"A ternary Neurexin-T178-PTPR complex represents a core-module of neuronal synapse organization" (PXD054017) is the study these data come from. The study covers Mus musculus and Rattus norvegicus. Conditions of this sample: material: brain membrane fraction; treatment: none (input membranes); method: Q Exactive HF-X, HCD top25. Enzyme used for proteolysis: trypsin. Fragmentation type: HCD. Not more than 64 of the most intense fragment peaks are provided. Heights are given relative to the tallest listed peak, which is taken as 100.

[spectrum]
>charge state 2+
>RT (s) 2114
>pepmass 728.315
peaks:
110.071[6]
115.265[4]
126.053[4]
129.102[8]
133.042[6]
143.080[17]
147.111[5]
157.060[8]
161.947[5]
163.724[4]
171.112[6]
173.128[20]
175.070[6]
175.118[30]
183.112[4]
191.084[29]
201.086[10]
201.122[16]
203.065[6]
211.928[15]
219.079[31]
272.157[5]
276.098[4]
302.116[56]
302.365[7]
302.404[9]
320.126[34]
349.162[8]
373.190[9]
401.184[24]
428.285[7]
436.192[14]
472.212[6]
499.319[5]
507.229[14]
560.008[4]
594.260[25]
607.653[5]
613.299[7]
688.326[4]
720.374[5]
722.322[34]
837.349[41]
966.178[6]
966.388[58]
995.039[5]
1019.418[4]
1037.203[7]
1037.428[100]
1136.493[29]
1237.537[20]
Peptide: SMTVAEDQSASC(pam)R
P(correct): 0.90
PTMs: propionamide on C12 | Theoretical neutral mass: 1454.6130 Da | Bond coverage: 11 of 12 | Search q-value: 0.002 | Observed mass: 1454.615 Da | Residues the ladder does not order: S1-M2
Fragment assignments: 171.11 = int. VA, 173.13 = int. TV-CO, 175.12 = y1, 183.11 = int. TV-H2O, 191.08 = a2, 201.09 = int. AE, 201.12 = int. TV, 219.08 = b2, 272.16 = int. TVA, 302.12 = b3-H2O, 320.13 = b3, 349.16 = y2, 401.18 = b4-H2O, 436.19 = y3, 472.21 = b5-H2O, 507.23 = y4, 594.26 = y5, 722.32 = y6, 837.35 = y7, 966.39 = y8, 1019.42 = y9-H2O, 1037.43 = y9, 1136.49 = y10, 1237.54 = y11